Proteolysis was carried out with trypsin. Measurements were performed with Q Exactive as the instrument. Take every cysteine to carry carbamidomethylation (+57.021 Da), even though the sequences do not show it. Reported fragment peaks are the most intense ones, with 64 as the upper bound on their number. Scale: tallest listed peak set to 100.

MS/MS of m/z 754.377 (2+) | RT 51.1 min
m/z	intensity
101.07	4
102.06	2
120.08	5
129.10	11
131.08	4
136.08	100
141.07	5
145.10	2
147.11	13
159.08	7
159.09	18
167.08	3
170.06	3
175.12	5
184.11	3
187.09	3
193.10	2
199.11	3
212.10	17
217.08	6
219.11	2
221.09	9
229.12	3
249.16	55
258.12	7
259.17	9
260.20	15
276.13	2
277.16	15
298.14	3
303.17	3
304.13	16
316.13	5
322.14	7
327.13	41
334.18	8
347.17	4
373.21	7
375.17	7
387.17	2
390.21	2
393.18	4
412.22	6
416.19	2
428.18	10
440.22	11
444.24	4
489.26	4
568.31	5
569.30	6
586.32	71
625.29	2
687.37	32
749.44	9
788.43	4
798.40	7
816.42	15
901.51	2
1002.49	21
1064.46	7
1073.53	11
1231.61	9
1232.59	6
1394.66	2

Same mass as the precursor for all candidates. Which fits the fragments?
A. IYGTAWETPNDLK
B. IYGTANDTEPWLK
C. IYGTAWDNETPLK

A fits best.

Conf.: confident
Peak labels:
- 147.11: y1 +K
- 260.20: y2 +L
- 489.26: y4 +ND
- 586.32: y5 +P
- 687.37: y6 +T
- 816.42: y7 +E
- 1002.49: y8 +W
- 1073.53: y9 +A
- 1231.61: y11 +GT
- 1394.66: y12 +Y
- 277.16: b2 +IY
- 334.18: b3 +G
- 129.10: y1-H2O
- 568.31: y5-H2O
- 569.30: y5-NH3
- 798.40: y7-H2O
- 249.16: a2
- 131.08: internal-GT-CO
- 141.07: internal-GT-H2O
- 159.08: internal-GT
- 184.11: internal-PN-CO
- 193.10: internal-YG-CO
- 199.11: internal-TP
- 212.10: internal-PN
- 221.09: internal-YG
- 229.12: internal-DL
- 258.12: internal-AW
- 304.13: internal-YGT-H2O
- 316.13: internal-WE
- 322.14: internal-YGT
- 327.13: internal-PND
- 387.17: internal-AWE
- 393.18: internal-YGTA
- 416.19: internal-GTAW
- 428.18: internal-TPND
- 440.22: internal-PNDL
- 102.06: Imm-E
- 136.08: Imm-Y
- 159.09: Imm-W